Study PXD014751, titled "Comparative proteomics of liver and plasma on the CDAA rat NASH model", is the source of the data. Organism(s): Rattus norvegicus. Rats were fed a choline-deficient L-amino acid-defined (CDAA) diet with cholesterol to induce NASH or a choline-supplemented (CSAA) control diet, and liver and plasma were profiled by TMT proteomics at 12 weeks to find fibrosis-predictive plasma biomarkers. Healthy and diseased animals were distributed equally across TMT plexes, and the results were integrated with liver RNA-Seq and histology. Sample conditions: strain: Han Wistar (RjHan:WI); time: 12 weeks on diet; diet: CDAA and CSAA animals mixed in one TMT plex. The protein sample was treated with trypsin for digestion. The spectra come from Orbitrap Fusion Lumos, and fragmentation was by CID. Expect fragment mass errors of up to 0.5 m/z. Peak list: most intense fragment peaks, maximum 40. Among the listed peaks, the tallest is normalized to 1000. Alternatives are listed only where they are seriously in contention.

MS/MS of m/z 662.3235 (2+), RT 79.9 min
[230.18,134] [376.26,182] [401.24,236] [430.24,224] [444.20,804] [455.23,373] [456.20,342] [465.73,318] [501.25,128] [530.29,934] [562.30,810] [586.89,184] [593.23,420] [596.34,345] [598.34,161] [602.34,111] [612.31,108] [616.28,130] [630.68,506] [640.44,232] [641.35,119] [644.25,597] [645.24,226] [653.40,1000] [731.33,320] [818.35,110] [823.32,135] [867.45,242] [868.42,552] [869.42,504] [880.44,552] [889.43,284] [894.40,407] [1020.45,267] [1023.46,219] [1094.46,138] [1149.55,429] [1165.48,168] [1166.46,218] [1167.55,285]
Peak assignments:
y5 593.23
y7 823.32
y8 894.40
y9 1023.46
b2 430.24
b3 501.25
b4 602.34
b5 731.33
b6 818.35
b7 889.43
b8 1020.45
b9 1149.55
prec-H2O++ 653.40
Suggested sequence: (+229.16)-AEATESAMER, 99%
Modifications: a TMT 6/10/11-plex tag on the N-terminus; Error: -1.1 ppm; Intensity explained: 30%; Backbone bonds with an ion: 9 of 9; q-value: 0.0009; From protein: Heterogeneous nuclear ribonucleoproteins A2/B1 (Hnrnpa2b1, A0ABK0KZ59); Position in protein: 407-416; Neutral mass: 1322.632 Da